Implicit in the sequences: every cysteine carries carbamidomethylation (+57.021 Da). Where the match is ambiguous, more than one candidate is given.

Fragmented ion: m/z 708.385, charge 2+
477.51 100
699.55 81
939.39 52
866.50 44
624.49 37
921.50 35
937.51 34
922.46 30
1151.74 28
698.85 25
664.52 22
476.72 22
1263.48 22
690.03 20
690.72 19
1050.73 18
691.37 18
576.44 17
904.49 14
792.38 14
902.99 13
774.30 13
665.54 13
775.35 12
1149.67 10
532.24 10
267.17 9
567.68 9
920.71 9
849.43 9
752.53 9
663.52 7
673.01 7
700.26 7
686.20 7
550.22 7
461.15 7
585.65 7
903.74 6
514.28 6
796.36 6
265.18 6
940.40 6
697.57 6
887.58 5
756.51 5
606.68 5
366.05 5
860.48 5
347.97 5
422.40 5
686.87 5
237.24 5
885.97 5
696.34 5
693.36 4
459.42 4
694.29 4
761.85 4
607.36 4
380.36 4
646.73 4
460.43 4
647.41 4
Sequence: TYTIANQFPLNK(+6)
Assignment confidence: 99%
PTMs: a heavy SILAC label on K12
Theoretical neutral mass: 1414.7552 Da
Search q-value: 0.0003
From protein: Phenylalanine--tRNA ligase beta subunit (Farsb, Q9WUA2)
Residues: 384-395
Organism: Mus musculus
Neutral mass: 1414.755 Da
Order not shown by the fragments: T1-Y2
Fragment assignments:
| m/z | ion |
|---|---|
| 477.51 | y4 |
| 699.55 | precursor-H2O²⁺ |
| 939.39 | b8 |
| 866.50 | y7 |
| 624.49 | y5 |
| 921.50 | b8-H2O |
| 937.51 | y8 |
| 1151.74 | y10 |
| 664.52 | b6 |
| 1263.48 | b11 |
| 1050.73 | y9 |
| 576.44 | y10²⁺ |
| 792.38 | b7 |
| 774.30 | b7-H2O |
| 1149.67 | b10 |
| 532.24 | b5-H2O |
| 267.17 | y2 |
| 849.43 | y7-NH3 |
| 752.53 | y6 |
| 550.22 | b5 |
| 265.18 | b2 |
| 940.40 | b8 isotope |
| 366.05 | b3 |
| 237.24 | a2 |
| 459.42 | y4-H2O |
| 607.36 | y5-NH3 |
| 380.36 | y3 |
| 647.41 | b6-NH3 |

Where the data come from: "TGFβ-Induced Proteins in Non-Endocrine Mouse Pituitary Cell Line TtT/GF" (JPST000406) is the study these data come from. Material from Mus musculus was analysed. Proteolysis was carried out with trypsin. The mass spectrometer used for acquisition was LTQ Orbitrap. Fragment tolerance: 0.5 m/z.